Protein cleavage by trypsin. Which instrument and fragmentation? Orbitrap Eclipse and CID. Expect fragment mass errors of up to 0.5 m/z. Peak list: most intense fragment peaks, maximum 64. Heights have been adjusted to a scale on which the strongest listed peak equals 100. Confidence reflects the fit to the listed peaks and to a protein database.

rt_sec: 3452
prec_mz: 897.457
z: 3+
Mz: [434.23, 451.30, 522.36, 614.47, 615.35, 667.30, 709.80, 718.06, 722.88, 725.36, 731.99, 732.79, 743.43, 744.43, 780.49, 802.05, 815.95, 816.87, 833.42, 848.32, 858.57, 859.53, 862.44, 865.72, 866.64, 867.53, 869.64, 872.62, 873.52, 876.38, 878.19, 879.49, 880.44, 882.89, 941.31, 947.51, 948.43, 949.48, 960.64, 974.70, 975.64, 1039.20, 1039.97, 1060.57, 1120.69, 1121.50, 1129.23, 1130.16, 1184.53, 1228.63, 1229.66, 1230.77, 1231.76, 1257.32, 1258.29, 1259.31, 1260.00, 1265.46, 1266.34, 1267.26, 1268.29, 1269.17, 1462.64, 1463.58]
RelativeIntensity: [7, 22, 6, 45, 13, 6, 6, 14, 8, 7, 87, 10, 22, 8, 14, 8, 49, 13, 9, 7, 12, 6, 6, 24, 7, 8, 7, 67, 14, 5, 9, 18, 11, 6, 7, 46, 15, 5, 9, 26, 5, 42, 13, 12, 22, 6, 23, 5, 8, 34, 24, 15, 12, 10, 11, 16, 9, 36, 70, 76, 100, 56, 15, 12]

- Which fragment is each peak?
  y1	451.30
y2	614.47
y3	743.43
y5	947.51
y6	1060.57
y8	1228.63
y17²⁺	1129.23
b1	434.23
b9²⁺	667.30
b10	1462.64
b10²⁺	731.99
b11²⁺	780.49
b12²⁺	815.95
b13²⁺	872.62
b15²⁺	974.70
b16²⁺	1039.20
b17²⁺	1120.69
y3-H2O	725.36
y13-H2O²⁺	833.42
b10-H2O²⁺	722.88
y2 iso1	615.35
y3 iso1	744.43
y5 iso1	948.43
y8 iso1	1229.66
b10 iso1	1463.58

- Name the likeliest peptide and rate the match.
  [TMTpro]-EC[Carbamidomethyl]RPC[Carbamidomethyl]PAGTEPALGFEYK[TMTpro]
Estimated confidence: near certain, 99%

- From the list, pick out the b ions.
  b1, b9, b10, b11, b12, b13, b15, b16 and b17.

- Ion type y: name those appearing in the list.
  y1, y2, y3, y5, y6, y8 and y17.

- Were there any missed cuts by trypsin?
  None present.

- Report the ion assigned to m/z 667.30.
  m/z 667.30 represents b9²⁺, namely the first 9 residues (ECRPCPAGT), charge 2+.